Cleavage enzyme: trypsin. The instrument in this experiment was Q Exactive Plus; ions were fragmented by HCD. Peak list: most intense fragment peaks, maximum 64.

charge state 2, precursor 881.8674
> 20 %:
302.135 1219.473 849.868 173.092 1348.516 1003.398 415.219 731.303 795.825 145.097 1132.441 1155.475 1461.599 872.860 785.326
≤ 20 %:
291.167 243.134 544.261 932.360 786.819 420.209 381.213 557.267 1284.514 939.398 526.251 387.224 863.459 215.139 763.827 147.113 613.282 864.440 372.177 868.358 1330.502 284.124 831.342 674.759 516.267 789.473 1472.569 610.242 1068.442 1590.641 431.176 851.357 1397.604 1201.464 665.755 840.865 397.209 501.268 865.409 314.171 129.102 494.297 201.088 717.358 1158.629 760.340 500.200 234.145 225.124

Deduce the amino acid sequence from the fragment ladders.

The precursor at m/z 881.8674, charge 2+, has a neutral mass of 1761.720 Da.

y ions in order from the C-terminus, measured from water plus a proton (19.018):
y1 147.113: +128.095 = K
y2 234.145: +87.032 = S
y3 291.167: +57.022 = G
y4 420.209: +129.042 = E
y5 557.267: +137.058 = H
y6 785.326: +228.059 = C(+125.05)
y7 932.360: +147.034 = M(+15.99)
y8 1003.398: +71.038 = A
y9 1132.441: +129.043 = E
y10 1219.473: +87.032 = S
y11 1348.516: +129.043 = E
y12 1461.599: +113.083 = L/I
y13 1590.641: +129.042 = E
Interval from the last y ion to the full peptide (MH+): 172.09 = perhaps A + T (order unknown)

With a proton (1.007) as the starting point, the b ladder from the N-terminus reads:
b2 173.092: +172.085 = perhaps A + T (order unknown)
b3 302.135: +129.043 = E
b4 415.219: +113.084 = L/I
b5 544.261: +129.042 = E
b7 760.340: +216.079 = perhaps D + T, or E + S (order unknown)
b? 1472.569: +712.229 = residues left unassigned
Beyond the last b ion, up to the whole peptide (MH+, less water): 272.15 = residues left unassigned

Partial sequence: <gap 172.085>ELESEAM[+15.9949]C[+125.0477]HEGSK. L is written for L/I.

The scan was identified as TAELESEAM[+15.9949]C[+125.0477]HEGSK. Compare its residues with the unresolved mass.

TA accounts for the 172.085 gap (calc. 172.085).
The whole peptide comes to 1761.719 Da, against 1761.720 measured.

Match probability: 0.99
Marked peaks: 129.102: y1-H2O | 145.097: a2 | 147.113: y1 | 173.092: b2 | 201.088: int. AE | 215.139: int. EL-CO | 225.124: int. EL-H2O | 234.145: y2 | 243.134: int. EL | 284.124: b3-H2O | 291.167: y3 | 302.135: b3 | 314.171: int. AEL | 372.177: int. ELE | 387.224: a4 | 397.209: b4-H2O | 415.219: b4 | 420.209: y4 | 516.267: a5 | 526.251: b5-H2O | 544.261: b5 | 557.267: y5 | 610.242: y10²⁺ | 613.282: b6-H2O | 665.755: y11-H2O²⁺ | 674.759: y11²⁺ | 731.303: y12²⁺ | 760.340: b7 | 763.827: y13-CH4SO²⁺ | 785.326: y6 | 786.819: y13-H2O²⁺ | 795.825: y13²⁺ | 831.342: y14²⁺ | 849.868: precursor-CH4SO²⁺ | 868.358: y7-CH4SO | 872.860: precursor-H2O²⁺ | 932.360: y7 | 939.398: y8-CH4SO | 1003.398: y8 | 1068.442: y9-CH4SO | 1132.441: y9 | 1155.475: y10-CH4SO | 1201.464: y10-H2O | 1219.473: y10 | 1284.514: y11-CH4SO | 1330.502: y11-H2O | 1348.516: y11 | 1397.604: y12-CH4SO | 1461.599: y12 | 1472.569: b12 | 1590.641: y13